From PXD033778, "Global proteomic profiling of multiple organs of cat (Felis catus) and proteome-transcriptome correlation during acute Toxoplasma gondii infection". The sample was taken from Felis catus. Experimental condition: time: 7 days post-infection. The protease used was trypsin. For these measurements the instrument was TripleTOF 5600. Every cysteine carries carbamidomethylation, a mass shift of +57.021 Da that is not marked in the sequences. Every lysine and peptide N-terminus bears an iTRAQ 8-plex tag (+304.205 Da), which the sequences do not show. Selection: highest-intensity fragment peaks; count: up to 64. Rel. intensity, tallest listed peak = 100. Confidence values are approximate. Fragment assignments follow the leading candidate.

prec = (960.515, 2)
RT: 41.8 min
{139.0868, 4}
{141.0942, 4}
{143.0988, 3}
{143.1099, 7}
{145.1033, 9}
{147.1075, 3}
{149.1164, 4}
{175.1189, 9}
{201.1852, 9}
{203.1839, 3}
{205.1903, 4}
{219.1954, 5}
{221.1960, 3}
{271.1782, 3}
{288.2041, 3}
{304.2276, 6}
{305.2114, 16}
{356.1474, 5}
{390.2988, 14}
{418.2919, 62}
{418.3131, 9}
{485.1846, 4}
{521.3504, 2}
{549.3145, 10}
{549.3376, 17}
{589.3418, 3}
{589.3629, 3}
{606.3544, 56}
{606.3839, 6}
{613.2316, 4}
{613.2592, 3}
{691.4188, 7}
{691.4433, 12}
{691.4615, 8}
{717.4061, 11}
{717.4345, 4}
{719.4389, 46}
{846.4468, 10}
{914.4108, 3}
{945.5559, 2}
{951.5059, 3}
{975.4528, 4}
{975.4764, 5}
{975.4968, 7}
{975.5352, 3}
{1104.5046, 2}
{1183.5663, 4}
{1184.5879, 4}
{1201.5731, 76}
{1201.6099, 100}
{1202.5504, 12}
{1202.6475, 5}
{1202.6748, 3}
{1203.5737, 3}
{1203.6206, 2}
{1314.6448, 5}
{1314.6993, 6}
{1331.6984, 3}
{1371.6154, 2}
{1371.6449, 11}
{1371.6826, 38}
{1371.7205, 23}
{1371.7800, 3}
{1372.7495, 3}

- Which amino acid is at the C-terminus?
  Arginine (R)

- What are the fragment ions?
  175.1189 (y1); 288.2041 (y2); 589.3418 (y5); 717.4061 (y6); 846.4468 (y7); 975.4968 (y8); 1201.5731 (y10); 1371.6826 (y12); 418.2919 (b1); 549.3376 (b2); 606.3544 (b3); 719.4389 (b4); 945.5559 (b6); 1203.6206 (b8); 1331.6984 (b9); 271.1782 (y2-NH3); 1183.5663 (y10-H2O); 1314.6448 (b9-NH3); 390.2988 (a1); 521.3504 (a2); 691.4433 (a4); 951.5059 (precursor-H2O++); 356.1474 (PEE internal); 485.1846 (PEEE internal); 305.2114 (intact tag)

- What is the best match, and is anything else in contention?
  IMGIPEEEQMGLLR (confident, 99%)